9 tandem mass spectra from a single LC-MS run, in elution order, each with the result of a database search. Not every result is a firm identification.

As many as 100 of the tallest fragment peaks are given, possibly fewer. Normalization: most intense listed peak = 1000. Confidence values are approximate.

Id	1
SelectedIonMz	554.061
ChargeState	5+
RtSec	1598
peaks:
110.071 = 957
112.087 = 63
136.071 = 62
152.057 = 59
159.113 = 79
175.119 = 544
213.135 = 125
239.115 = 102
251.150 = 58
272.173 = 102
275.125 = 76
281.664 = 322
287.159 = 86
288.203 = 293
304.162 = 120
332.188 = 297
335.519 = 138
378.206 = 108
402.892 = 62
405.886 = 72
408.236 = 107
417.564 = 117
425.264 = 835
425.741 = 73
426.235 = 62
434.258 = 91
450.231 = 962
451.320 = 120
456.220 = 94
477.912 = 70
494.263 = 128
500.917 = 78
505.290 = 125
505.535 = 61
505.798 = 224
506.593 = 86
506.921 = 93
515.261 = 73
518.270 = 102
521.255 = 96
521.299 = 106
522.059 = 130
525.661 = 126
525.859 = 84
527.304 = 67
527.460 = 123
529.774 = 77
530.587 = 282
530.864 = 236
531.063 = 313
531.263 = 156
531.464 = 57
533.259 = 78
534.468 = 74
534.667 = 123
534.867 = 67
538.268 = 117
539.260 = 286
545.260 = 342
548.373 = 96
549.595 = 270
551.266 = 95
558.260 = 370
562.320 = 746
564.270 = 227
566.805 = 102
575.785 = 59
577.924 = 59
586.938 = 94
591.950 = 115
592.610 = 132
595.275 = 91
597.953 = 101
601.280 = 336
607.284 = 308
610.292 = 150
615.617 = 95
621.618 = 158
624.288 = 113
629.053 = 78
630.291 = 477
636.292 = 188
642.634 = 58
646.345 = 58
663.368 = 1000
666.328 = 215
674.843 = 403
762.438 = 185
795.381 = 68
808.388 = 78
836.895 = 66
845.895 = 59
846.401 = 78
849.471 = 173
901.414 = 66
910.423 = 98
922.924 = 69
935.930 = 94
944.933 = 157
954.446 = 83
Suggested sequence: [TMTpro]-ERREEQTDTS[Phospho]DGESVTHHIR (confidence 80%); or [TMTpro]-ERREEQTDT[Phospho]SDGESVTHHIR (confidence 15%)
The peaks do not settle the modification site.
Identified fragments for the leading candidate: imm H (110.071); imm R-NH3 (112.087); y1 (175.119); y3²⁺ (213.135); int TH (239.115); int HI (251.150); int HH (275.125); y4²⁺ (281.664); y2 (288.203); y5²⁺ (332.188); b5³⁺ (335.519); b6³⁺ (378.206); y3-NH3 (408.236); y3 (425.264); b1 (434.258); b8³⁺ (450.231); b5-NH3²⁺ (494.263); y9²⁺ (518.270); precursor-H3PO4⁵⁺ (534.468); precursor-H3PO4⁵⁺ iso1 (534.667); precursor-H3PO4⁵⁺ iso2 (534.867); y4 (562.320); b6²⁺ (566.805); y10²⁺ (575.785); b11³⁺ (577.924); y11-H3PO4²⁺ (610.292); y5-NH3 (646.345); y5 (663.368); b8-NH3²⁺ (666.328); b8²⁺ (674.843); y6 (762.438); b12-H3PO4²⁺ (845.895); b12-H3PO4²⁺ iso1 (846.401); y7 (849.471); b13-H3PO4²⁺ (910.423)

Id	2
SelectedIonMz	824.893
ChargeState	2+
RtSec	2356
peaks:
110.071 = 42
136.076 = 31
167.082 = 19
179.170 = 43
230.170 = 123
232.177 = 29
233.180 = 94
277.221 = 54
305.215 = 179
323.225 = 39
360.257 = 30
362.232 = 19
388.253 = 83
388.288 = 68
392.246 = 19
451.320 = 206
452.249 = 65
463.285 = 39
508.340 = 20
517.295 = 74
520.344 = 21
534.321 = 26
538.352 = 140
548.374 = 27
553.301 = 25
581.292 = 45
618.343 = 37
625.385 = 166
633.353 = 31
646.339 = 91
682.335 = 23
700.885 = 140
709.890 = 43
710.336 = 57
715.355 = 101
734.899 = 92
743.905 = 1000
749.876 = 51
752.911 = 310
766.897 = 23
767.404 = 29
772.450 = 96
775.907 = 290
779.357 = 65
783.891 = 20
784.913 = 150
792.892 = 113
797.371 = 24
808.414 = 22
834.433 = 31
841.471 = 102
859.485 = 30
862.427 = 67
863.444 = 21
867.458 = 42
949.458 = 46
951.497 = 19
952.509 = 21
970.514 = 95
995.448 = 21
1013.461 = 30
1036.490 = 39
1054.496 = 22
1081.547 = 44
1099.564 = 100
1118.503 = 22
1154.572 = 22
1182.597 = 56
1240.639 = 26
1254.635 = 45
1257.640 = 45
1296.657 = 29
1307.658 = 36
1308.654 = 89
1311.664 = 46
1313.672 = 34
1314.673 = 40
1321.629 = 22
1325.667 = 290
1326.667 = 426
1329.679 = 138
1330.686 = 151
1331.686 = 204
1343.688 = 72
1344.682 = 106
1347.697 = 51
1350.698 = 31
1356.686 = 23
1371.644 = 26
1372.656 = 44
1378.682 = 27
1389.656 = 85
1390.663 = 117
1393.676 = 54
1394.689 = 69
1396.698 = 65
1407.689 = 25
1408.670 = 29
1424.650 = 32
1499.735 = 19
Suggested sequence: [TMTpro]-M[Oxidation]EES[Phospho]FSSK[TMTpro] (confidence 99%)
Identified fragments: intact tag (305.215); y1 (451.320); b1 (452.249); b2-CH4SO (517.295); y2-H2O (520.344); y2 (538.352); a2 (553.301); b2 (581.292); y3 (625.385); b3-CH4SO (646.339); a3 (682.335); b3 (710.336); y4 (772.450); precursor-H3PO4²⁺ (775.907); b4-H3PO4 (779.357); precursor-CH4SO²⁺ (792.892); y5-H3PO4 (841.471); y6-H3PO4 (970.514); b6-H3PO4 (1013.461); y7-H3PO4 (1099.564)

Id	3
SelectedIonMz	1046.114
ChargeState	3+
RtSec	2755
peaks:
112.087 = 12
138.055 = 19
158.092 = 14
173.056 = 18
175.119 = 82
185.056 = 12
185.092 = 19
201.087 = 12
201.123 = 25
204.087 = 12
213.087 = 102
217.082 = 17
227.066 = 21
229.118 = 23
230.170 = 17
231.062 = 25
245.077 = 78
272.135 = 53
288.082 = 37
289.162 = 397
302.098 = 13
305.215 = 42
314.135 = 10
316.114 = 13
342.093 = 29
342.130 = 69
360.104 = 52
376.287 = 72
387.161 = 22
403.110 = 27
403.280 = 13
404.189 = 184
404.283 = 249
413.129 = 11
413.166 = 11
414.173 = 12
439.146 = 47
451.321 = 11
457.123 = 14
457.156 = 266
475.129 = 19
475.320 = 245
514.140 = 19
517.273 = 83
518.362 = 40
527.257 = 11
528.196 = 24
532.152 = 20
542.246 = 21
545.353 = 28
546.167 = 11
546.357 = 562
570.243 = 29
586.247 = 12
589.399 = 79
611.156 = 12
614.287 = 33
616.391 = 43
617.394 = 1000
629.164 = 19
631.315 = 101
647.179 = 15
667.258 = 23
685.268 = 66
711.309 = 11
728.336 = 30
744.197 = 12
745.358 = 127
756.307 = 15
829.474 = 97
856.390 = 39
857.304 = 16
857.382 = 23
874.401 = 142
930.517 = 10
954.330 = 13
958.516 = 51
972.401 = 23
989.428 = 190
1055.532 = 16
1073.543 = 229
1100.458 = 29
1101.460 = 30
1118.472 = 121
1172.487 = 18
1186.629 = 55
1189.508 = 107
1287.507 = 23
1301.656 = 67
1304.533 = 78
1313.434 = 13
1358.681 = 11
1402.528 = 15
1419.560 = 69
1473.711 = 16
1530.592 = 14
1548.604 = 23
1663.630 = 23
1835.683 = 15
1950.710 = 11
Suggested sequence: [TMTpro]-VAAAPDEDLDGDDEDDAEDENNIDNR (confidence 99%)
Identified fragments: imm R-NH3 (112.087); y1-NH3 (158.092); int DG (173.056); y1 (175.119); int PD-CO (185.092); int AE (201.087); int DL-CO (201.123); int PD (213.087); int DE-CO (217.082); int DE-H2O (227.066); int DL (229.118); int DD (231.062); int DE (245.077); y2-NH3 (272.135); int DGD (288.082); y2 (289.162); int DDA (302.098); intact tag (305.215); int DAE (316.114); int DED-H2O (342.093); int PDE (342.130); int DED (360.104); a1 (376.287); y3-NH3 (387.161); int DGDD (403.110); y3 (404.189); b1 (404.283); int APDE (413.166); int PDED (457.156); int DDED (475.129); b2 (475.320); y4 (517.273); a3 (518.362); b3 (546.357); int PDEDL (570.243); y10-H2O²⁺ (586.247); a4 (589.399); y5-NH3 (614.287); b4 (617.394); y5 (631.315); int PDEDLD (685.268); y6-NH3 (728.336); y6 (745.358); b6 (829.474); y7-H2O (856.390); y7-NH3 (857.382); y7 (874.401); a7 (930.517); b7 (958.516); y8-NH3 (972.401); y8 (989.428); b8-H2O (1055.532); b8 (1073.543); y9-H2O (1100.458); y9-H2O iso1 (1101.460); y9 (1118.472); y10-NH3 (1172.487); b9 (1186.629); y10 (1189.508); y11-NH3 (1287.507); b10 (1301.656); y11 (1304.533); b11 (1358.681); y12-NH3 (1402.528); y12 (1419.560); b12 (1473.711); y13-H2O (1530.592); y13 (1548.604); y14 (1663.630); y16 (1835.683); y17 (1950.710)

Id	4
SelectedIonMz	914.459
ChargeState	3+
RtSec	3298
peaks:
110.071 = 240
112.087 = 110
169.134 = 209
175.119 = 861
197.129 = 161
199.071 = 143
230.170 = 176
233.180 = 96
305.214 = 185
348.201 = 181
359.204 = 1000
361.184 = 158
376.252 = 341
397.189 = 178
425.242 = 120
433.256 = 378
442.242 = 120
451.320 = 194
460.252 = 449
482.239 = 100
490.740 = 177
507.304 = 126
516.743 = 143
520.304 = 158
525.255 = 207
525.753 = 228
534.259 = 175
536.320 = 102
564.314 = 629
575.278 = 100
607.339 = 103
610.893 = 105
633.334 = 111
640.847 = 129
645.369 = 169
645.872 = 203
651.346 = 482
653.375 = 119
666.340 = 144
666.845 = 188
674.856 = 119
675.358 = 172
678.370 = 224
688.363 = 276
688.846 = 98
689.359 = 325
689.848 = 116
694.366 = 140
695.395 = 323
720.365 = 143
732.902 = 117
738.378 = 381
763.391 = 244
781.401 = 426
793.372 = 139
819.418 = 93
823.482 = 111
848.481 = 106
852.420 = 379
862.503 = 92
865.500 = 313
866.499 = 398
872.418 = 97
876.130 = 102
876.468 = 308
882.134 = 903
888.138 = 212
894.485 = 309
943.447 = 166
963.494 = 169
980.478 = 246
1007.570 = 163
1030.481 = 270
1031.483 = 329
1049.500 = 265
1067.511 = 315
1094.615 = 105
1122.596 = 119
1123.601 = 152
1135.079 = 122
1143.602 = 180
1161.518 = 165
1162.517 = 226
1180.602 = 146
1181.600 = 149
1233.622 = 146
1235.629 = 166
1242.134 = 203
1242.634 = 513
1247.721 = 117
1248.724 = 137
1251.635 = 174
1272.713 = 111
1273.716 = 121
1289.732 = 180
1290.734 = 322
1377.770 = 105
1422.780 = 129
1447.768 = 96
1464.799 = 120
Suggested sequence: [TMTpro]-AGMSSNQSISSPVLDAVPRT[Phospho]PSR (confidence 98%)
Identified fragments: imm R-NH3 (112.087); y1 (175.119); intact tag (305.214); y6-H3PO4²⁺ (348.201); y3 (359.204); b1 (376.252); y6²⁺ (397.189); int PVLD (425.242); y8-H3PO4²⁺ (433.256); y4-H3PO4 (442.242); y8²⁺ (482.239); a3 (536.320); b3 (564.314); b4-H2O (633.334); y12-H3PO4²⁺ (645.369); y12-H3PO4²⁺ iso1 (645.872); b4 (651.346); y12²⁺ (694.366); y6-H3PO4 (695.395); b5-H2O (720.365); b5 (738.378); y6 (793.372); b6 (852.420); y8-H3PO4 (865.500); b7 (980.478); b8-H2O (1049.500); b8 (1067.511); b9 (1180.602); b9 iso1 (1181.600); y12-H3PO4 (1289.732)

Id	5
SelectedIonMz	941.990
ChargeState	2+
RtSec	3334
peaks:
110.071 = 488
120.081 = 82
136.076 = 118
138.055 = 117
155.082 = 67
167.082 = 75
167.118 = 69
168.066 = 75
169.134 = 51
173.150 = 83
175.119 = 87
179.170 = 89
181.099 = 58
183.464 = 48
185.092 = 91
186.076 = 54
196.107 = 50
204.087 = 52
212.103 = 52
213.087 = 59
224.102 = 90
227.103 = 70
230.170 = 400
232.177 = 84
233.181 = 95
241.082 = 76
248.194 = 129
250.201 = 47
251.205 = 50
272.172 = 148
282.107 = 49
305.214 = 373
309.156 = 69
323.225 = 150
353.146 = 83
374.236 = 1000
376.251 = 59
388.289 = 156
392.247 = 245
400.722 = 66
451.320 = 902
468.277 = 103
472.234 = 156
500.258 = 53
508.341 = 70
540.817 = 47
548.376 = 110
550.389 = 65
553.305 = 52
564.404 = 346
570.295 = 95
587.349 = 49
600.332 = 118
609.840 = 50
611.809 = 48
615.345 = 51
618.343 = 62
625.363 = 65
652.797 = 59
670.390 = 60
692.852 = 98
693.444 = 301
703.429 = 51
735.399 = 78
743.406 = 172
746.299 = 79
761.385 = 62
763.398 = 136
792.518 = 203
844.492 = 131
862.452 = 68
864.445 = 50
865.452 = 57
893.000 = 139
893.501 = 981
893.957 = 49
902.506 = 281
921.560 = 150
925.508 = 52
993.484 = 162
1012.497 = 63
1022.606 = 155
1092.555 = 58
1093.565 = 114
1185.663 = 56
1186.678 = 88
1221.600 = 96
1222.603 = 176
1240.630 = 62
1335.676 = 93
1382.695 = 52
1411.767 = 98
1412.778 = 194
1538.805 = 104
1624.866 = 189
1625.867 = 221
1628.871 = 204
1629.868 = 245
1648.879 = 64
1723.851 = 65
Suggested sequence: [TMTpro]-S[Phospho]PEYTEVELK[TMTpro] (confidence 99%)
Identified fragments: imm Y (136.076); intact tag (305.214); y1 (451.320); y2 (564.404); b3-H3PO4 (600.332); y3 (693.444); b4-H3PO4 (763.398); y4 (792.518); b5-H3PO4 (864.445); precursor-H3PO4²⁺ (893.000); y5 (921.560); b6-H3PO4 (993.484); y6 (1022.606); b7-H3PO4 (1092.555); y7 (1185.663); b8-H3PO4 (1221.600); y9 (1411.767)

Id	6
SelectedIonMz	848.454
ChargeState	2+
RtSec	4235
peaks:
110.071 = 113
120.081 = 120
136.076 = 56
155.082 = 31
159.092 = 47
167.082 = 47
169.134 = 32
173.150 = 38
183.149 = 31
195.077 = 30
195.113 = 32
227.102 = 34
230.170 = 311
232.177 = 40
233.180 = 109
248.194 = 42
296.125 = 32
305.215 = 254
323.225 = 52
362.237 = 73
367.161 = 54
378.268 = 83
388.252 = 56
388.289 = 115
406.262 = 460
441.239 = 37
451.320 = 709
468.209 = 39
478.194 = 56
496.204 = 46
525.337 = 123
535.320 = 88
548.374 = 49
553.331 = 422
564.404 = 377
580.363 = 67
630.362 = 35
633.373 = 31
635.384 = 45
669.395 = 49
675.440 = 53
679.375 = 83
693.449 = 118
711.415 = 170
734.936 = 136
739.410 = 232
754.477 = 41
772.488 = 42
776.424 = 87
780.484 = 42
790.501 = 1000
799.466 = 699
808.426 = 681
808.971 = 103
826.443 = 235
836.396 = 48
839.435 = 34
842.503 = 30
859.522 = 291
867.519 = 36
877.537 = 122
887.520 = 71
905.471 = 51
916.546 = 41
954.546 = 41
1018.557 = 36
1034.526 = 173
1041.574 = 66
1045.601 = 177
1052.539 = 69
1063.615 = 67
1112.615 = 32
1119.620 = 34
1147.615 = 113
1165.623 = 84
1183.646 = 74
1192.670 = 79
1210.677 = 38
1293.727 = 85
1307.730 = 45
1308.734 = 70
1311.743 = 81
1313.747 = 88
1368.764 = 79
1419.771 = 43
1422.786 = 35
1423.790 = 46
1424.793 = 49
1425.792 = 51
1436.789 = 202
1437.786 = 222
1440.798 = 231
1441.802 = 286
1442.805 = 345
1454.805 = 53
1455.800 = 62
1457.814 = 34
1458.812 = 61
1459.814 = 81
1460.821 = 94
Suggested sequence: [TMTpro]-TFWS[Phospho]PELK[TMTpro] (confidence 99%)
Identified fragments: imm F (120.081); imm W (159.092); int PE (227.102); intact tag (305.215); a1 (378.268); b1 (406.262); y1 (451.320); a2 (525.337); b2-H2O (535.320); b2 (553.331); y2 (564.404); y3-H2O (675.440); y3 (693.449); a3 (711.415); b3 (739.410); y4-H2O (772.488); y4 (790.501); precursor-H3PO4²⁺ (799.466); b4-H3PO4 (808.426); y5-H3PO4 (859.522); b6-H3PO4 (1034.526); y6-H3PO4 (1045.601); b7-H3PO4 (1147.615); y7-H3PO4 (1192.670)

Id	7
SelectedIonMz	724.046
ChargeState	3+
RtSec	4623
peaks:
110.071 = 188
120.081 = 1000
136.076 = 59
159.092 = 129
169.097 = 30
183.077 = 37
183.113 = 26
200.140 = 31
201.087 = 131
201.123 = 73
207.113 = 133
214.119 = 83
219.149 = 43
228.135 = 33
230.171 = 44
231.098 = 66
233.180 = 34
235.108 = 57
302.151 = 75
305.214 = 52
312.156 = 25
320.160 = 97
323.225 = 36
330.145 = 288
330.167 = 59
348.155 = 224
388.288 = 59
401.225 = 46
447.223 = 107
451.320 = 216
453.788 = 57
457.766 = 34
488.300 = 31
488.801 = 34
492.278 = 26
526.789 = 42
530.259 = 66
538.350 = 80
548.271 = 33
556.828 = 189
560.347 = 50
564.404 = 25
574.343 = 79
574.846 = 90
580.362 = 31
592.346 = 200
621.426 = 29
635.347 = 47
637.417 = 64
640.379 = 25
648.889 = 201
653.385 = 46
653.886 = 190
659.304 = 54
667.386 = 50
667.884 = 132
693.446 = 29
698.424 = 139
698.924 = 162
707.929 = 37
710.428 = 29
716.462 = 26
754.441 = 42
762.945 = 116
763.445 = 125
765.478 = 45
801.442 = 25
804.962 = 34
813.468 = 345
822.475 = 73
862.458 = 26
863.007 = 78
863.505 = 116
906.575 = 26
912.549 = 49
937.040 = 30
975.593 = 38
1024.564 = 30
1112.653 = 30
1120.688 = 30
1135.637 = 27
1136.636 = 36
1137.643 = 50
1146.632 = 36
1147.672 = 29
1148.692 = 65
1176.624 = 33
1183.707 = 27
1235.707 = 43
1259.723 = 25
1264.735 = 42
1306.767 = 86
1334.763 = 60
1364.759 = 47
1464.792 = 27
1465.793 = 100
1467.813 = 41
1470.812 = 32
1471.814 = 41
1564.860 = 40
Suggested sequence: [Acetyl]-ASFVTEVLAHS[Phospho]GRLEK[TMTpro] (confidence 99%)
Identified fragments: imm H (110.071); imm F (120.081); b2-H2O (183.077); int VT-H2O (183.113); b2 (201.087); int VT (201.123); int SF-CO (207.113); int TE (231.098); int SF (235.108); intact tag (305.214); int VTE-H2O (312.156); a3 (320.160); b3-H2O (330.145); int VTE (330.167); b3 (348.155); b4 (447.223); y1 (451.320); y5²⁺ (453.788); y6-H3PO4²⁺ (488.300); y6-H3PO4²⁺ iso1 (488.801); b5-H2O (530.259); b5 (548.271); y7-H3PO4²⁺ (556.828); y2 (580.362); y8-H3PO4²⁺ (592.346); y9-H3PO4²⁺ (648.889); b6-H2O (659.304); y3 (693.446); y10-H3PO4²⁺ (698.424); y10-H3PO4²⁺ iso1 (698.924); y11-H3PO4²⁺ (762.945); y11-H3PO4²⁺ iso1 (763.445); y12-H3PO4²⁺ (813.468); y12²⁺ (862.458); y13-H3PO4²⁺ (863.007); y13-H3PO4²⁺ iso1 (863.505); y5 (906.575); y6-H3PO4 (975.593); y7-H3PO4 (1112.653)

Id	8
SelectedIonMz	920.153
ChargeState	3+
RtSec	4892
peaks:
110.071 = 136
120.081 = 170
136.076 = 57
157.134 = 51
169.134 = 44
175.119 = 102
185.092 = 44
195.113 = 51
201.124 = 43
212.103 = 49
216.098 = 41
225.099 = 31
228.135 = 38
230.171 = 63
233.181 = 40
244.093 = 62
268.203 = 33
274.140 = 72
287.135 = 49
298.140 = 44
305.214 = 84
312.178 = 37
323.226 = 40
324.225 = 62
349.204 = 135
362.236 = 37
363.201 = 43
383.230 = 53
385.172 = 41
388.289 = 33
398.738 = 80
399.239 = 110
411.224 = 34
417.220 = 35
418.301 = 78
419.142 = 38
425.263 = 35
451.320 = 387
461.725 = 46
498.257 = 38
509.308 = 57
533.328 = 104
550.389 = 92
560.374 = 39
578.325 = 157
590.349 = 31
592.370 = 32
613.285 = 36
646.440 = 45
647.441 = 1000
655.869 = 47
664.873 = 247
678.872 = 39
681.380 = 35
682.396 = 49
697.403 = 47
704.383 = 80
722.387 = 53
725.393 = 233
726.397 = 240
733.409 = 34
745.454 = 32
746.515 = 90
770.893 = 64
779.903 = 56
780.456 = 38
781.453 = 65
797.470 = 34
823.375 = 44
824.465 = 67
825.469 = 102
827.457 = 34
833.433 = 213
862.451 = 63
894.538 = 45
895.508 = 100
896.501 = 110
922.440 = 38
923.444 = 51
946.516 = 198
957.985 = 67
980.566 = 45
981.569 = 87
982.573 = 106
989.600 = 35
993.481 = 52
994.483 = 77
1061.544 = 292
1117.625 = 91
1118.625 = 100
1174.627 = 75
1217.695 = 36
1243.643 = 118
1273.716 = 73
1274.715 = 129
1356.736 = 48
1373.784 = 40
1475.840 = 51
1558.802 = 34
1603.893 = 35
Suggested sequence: [TMTpro]-LDGNELDLS[Phospho]LSDLNEVPVK[TMTpro] (confidence 90%); or [TMTpro]-LDGNELDLSLS[Phospho]DLNEVPVK[TMTpro] (confidence 5%)
The peaks do not settle the modification site.
Identified fragments for the leading candidate: intact tag (305.214); y3²⁺ (324.225); b1 (418.301); y1 (451.320); b2 (533.328); y2 (550.389); b3 (590.349); y3 (647.441); b4 (704.383); y4 (746.515); b5 (833.433); b6 (946.516); y6 (989.600); b7 (1061.544); b8 (1174.627); y8 (1217.695); b9-H3PO4 (1243.643); b10-H3PO4 (1356.736); b12-H3PO4 (1558.802)

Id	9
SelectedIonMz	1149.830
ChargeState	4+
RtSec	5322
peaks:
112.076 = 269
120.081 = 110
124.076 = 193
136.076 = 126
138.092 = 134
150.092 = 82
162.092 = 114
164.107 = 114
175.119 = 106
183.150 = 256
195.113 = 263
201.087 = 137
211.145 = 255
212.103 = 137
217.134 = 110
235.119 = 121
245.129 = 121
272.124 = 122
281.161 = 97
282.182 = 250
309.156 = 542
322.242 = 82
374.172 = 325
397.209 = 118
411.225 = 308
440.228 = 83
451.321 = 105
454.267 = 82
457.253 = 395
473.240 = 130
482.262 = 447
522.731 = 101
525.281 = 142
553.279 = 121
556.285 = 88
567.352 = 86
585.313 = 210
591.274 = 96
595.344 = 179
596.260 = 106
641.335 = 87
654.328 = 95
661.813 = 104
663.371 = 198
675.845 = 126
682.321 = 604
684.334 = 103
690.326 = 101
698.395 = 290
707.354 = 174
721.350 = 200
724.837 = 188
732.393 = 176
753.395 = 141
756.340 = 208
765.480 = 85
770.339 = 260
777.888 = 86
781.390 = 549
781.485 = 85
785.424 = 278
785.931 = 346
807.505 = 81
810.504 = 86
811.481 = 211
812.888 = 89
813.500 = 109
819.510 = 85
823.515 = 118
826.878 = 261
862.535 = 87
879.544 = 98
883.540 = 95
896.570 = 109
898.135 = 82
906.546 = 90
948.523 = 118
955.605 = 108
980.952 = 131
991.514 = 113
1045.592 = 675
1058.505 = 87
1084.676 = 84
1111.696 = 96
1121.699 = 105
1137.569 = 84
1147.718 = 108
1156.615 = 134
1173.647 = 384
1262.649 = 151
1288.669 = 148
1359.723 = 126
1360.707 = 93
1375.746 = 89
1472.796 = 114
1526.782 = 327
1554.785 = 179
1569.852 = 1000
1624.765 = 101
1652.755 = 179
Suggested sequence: [TMTpro]-RSDSMT[Phospho]FLGC[Carbamidomethyl]IPPNPFEVPLAEAIPLADQPHLLQPNAR (confidence 50%); or [TMTpro]-RSDS[Phospho]MTFLGC[Carbamidomethyl]IPPNPFEVPLAEAIPLADQPHLLQPNAR (confidence 45%)
The peaks do not settle the modification site.
Identified fragments for the leading candidate: imm F (120.081); y1 (175.119); int AEA (272.124); int PLA (282.182); int PPN (309.156); int PFE (374.172); int PLAD (397.209); int PLAE (411.225); y4-NH3 (440.228); y4 (457.253); int PFEV (473.240); int PLAEA (482.262); b6-H2O²⁺ (522.731); int PPNPF (553.279); b7-H3PO4²⁺ (556.285); y5 (585.313); int PLAEAI (595.344); b7-H2O²⁺ (596.260); b9-H3PO4²⁺ (641.335); b8²⁺ (661.813); b3 (663.371); int PPNPFE (682.321); int PNPFEV (684.334); b9²⁺ (690.326); y6 (698.395); b10-H3PO4²⁺ (721.350); b4-H2O (732.393); b10²⁺ (770.339); b11-H3PO4²⁺ (777.888); y14²⁺ (785.424); y14²⁺ iso1 (785.931); y7 (811.481); b11²⁺ (826.878); b14²⁺ (980.952); y9 (1045.592); y10-NH3 (1156.615); y10 (1173.647); y11 (1288.669); y12 (1359.723); y25²⁺ (1375.746); y13 (1472.796); b11-H3PO4 (1554.785); y14 (1569.852); a11 (1624.765); b11 (1652.755)

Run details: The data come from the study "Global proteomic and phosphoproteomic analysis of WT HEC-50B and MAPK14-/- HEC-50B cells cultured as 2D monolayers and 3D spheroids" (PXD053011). This one is from Homo sapiens. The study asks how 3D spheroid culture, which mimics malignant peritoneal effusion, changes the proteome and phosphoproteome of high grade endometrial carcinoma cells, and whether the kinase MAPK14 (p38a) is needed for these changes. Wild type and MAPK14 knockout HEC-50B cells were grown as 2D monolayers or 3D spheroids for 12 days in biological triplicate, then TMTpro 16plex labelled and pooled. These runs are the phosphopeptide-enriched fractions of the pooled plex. The sample: strain: HEC-50B; material: cells; time: 12 days culture; extract: phosphopeptides (Fe-NTA enrichment); mixed conditions: wild type and MAPK14 knockout, 2D monolayer and 3D spheroid; fraction: 2. Digestion enzyme: trypsin. The peptide ions were fragmented by HCD; the mass spectrometer was Orbitrap Exploris 480.